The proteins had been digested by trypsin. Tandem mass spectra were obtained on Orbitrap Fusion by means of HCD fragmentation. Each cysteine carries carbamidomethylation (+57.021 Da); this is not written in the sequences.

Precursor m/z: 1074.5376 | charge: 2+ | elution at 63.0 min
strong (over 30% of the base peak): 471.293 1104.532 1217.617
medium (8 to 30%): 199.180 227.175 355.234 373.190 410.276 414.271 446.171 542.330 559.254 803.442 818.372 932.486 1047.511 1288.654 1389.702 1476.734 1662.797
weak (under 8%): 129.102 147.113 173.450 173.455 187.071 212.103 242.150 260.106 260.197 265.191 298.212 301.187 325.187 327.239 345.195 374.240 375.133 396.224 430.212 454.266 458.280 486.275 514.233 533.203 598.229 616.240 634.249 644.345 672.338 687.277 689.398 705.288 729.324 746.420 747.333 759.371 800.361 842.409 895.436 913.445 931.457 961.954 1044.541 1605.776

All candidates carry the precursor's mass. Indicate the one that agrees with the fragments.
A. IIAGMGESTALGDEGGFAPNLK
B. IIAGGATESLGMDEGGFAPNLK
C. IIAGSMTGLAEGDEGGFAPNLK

Option A. In terms of matched b and y ions, the counts are 25 for A, 13 for B and 15 for C.

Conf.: very strong, 99%
Annotated peaks:
m/z 471.293: y4+
m/z 1104.532: y11+
m/z 1217.617: y12+
m/z 542.330: y5+
m/z 199.180: a2+
m/z 1476.734: y15+
m/z 1288.654: y13+
m/z 227.175: b2+
m/z 932.486: y9+
m/z 803.442: y8+
m/z 1662.797: y17+
m/z 1389.702: y14+
m/z 373.190: internal IAGM
m/z 355.234: b4+
m/z 1047.511: y10+
m/z 931.457: b10+
m/z 212.103: internal PN
m/z 454.266: y4-NH3+
m/z 242.150: internal IAG
m/z 913.445: b10-H2O+
m/z 746.420: y7+
m/z 689.398: y6+
m/z 672.338: b7+
m/z 325.187: internal PNL
m/z 260.106: internal AGM
m/z 1605.776: y16+
m/z 147.113: y1+
m/z 298.212: b3+
m/z 260.197: y2+
m/z 486.275: b5+
m/z 430.212: internal FAPN
m/z 129.102: y1-H2O+
m/z 842.409: b9-H2O+
m/z 374.240: y3+
m/z 375.133: internal GMGE
m/z 187.071: internal GE
m/z 327.239: a4+
m/z 458.280: a5+
m/z 759.371: b8+
m/z 644.345: a7+
m/z 396.224: internal APNL
m/z 1044.541: b11+